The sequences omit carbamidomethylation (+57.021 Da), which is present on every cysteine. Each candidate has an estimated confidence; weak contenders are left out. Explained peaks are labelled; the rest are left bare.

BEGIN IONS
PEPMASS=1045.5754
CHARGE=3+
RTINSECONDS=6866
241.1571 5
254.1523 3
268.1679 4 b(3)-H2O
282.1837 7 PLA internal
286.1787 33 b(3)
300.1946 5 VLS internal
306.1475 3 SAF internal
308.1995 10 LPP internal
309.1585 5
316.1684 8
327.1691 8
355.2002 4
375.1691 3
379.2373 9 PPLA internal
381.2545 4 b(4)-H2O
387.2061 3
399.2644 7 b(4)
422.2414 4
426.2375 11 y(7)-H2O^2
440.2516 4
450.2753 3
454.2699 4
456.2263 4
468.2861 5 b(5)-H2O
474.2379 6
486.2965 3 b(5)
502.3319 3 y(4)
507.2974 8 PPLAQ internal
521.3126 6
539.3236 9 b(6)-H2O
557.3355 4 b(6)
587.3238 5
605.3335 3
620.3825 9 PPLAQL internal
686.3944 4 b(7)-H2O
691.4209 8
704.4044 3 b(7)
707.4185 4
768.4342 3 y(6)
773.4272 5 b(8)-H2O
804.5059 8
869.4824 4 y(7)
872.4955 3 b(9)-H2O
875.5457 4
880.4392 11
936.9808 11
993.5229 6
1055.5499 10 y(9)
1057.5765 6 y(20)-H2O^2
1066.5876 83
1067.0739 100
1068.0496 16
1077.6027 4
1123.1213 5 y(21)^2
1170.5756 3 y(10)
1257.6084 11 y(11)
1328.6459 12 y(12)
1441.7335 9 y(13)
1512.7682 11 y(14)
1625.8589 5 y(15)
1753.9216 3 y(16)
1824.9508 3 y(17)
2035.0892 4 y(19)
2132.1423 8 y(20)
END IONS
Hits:
1. SVVLSAFSVLPPLAQLALASDGETHEELLK - very strong
Calculated monoisotopic mass: 3133.6911 Da; Explained intensity: 43%; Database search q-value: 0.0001; Source protein: Serpin domain-containing protein (692739, A0A8R2R1Y4); Protein positions: 48-77; Order taken from the database: S1-V3, S8-V9, P12-L13, G22-E23, H25-E26, E27-K30

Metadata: Source species: Bombyx mori. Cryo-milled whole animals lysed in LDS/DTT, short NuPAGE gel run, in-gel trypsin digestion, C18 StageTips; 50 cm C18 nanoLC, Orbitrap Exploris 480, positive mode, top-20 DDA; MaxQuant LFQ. Sample conditions: material: whole animal; time: pupa, day 3 post-pupation; stage: pupa. Cleaved with trypsin. Which instrument and fragmentation? Orbitrap Exploris 480 and HCD.